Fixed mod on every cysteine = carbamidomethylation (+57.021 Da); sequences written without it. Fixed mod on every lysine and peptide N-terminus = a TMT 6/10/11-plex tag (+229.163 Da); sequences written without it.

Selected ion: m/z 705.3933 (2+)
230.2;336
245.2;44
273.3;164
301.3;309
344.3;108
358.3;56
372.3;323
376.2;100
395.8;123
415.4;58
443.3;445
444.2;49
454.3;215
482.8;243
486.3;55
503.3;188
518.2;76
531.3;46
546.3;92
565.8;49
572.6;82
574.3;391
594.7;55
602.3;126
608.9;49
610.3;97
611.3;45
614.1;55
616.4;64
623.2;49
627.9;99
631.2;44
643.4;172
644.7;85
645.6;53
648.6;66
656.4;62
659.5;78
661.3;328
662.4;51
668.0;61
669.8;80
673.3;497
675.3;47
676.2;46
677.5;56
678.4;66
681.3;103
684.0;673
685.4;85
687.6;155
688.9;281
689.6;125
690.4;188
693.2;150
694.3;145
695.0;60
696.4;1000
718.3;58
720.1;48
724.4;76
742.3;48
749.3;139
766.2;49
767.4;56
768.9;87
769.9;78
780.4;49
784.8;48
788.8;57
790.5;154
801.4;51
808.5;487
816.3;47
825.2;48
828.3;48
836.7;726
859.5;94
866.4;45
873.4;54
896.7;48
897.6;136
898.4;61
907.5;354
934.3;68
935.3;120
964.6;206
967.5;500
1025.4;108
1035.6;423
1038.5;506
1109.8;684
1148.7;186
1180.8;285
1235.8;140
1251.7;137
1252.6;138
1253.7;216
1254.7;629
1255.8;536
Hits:
#1 AAAMSFVGALSR (99%)
PTMs: only the fixed ones; Elemental formula: C59[13C]4H105N16[15N]O17S; Error: +1.5 ppm; Backbone bonds with an ion: 11 of 11; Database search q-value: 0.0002; Protein match: E3 ubiquitin-protein ligase listerin (PAPYR_2248, A0ABQ8UT10); Position in protein: 249-260; Taxon: Paratrimastix pyriformis; Precursor neutral mass: 1408.772 Da
Marked peaks:
  245.2 y2-NH3
  273.3 a1
  301.3 b1
  344.3 a2
  358.3 y3-NH3
  372.3 b2
  415.4 a3
  443.3 b3
  444.2 b3 13C
  486.3 y5-NH3
  503.3 y5
  546.3 a4 or y11-H2O++
  574.3 b4
  602.3 y6
  643.4 b5-H2O
  661.3 b5
  662.4 b5 13C
  696.4 prec-H2O++
  749.3 y7
  780.4 a6
  790.5 b6-H2O
  808.5 b6
  836.7 y8
  907.5 b7
  964.6 b8
  967.5 y9
  1035.6 b9
  1038.5 y10
  1109.8 y11
  1148.7 b10
  1235.8 b11

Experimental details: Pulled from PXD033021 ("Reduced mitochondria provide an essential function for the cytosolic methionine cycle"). The biological material was derived from Paratrimastix pyriformis. Differential centrifugation fractions (9 pellets plus cytosol); SP3 trypsin digestion; TMT10plex labelling; pooled and high-pH reversed-phase fractionated into 8 fractions; nanoLC on 50 cm EASY-Spray column, Orbitrap Fusion SPS-MS3. The sample: material: cells; tmt channels: differential centrifugation subcellular fractions (LOPIT). Digestion protease: trypsin. The peptide ions were fragmented by CID; the mass spectrometer was Orbitrap Fusion. MS2 resolution: low (0.5 m/z tolerance).